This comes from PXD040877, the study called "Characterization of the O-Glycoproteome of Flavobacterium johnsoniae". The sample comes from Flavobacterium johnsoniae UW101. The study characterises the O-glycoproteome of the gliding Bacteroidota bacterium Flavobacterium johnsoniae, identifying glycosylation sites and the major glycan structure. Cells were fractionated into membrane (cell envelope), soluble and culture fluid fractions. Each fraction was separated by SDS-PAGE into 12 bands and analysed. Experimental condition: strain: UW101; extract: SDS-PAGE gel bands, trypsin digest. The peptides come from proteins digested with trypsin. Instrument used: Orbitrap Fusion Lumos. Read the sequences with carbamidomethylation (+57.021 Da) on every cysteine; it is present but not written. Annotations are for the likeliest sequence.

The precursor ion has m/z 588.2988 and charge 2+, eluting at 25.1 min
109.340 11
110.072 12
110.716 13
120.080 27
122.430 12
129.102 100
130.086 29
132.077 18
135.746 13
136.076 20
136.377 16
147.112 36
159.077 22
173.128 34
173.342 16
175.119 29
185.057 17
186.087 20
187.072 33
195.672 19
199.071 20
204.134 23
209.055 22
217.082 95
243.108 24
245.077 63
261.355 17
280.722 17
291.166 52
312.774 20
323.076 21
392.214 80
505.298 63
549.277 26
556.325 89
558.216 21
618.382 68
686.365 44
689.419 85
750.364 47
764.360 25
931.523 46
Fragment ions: 147.112 y1; 204.134 y2; 291.166 y3; 392.214 y4; 505.298 y5; 618.382 y6; 689.419 y7; 931.523 y9; 245.077 b2; 558.216 b5; 129.102 y1-H2O; 130.086 y1-NH3; 217.082 a2; 243.108 int(NQ)
Possible sequences:
#1 DENQALLTSGK - 0.99
Chemical formula: C48H82N14O20
Error: +0.1 ppm
Share of listed intensity explained: 54%
Bonds covered: 8 of 10
Cleavage: one end was not made by the enzyme
Order taken from the database: D1-E2, N3-Q4